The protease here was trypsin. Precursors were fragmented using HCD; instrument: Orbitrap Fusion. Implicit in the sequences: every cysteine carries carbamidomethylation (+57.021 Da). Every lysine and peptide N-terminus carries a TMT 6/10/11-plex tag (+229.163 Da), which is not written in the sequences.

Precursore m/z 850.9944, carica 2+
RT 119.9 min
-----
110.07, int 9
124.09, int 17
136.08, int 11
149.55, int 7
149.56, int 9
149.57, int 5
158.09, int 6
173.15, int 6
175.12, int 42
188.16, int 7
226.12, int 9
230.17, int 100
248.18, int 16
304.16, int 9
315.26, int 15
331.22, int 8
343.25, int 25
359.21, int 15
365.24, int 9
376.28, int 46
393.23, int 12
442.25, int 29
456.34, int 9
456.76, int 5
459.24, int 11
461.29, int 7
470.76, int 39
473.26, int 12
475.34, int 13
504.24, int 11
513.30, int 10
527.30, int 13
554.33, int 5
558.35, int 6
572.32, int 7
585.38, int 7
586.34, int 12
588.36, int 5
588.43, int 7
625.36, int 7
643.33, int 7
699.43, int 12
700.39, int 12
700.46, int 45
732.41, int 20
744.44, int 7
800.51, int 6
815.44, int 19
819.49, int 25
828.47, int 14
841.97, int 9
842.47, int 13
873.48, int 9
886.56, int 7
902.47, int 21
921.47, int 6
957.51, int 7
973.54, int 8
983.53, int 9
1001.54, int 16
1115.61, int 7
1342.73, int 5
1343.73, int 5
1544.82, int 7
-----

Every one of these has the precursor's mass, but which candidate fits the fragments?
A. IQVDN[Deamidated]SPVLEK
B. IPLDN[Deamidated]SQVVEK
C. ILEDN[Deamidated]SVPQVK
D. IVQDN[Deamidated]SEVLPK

C, that is, ILEDN[Deamidated]SVPQVK.

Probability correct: 0.98
Marked peaks: y(1) +K = 376.28; y(2) +V = 475.34; y(4) +PQ = 700.46; y(6) +SV = 886.56; b(1) +I = 343.25; b(2) +L = 456.34; b(3) +E = 585.38; b(5) +DN[Deamidated] = 815.44; b(6) +S = 902.47; b(7) +V = 1001.54; b(7)-H2O = 983.53; a(1) = 315.26; a(7) = 973.54; tag ion = 230.17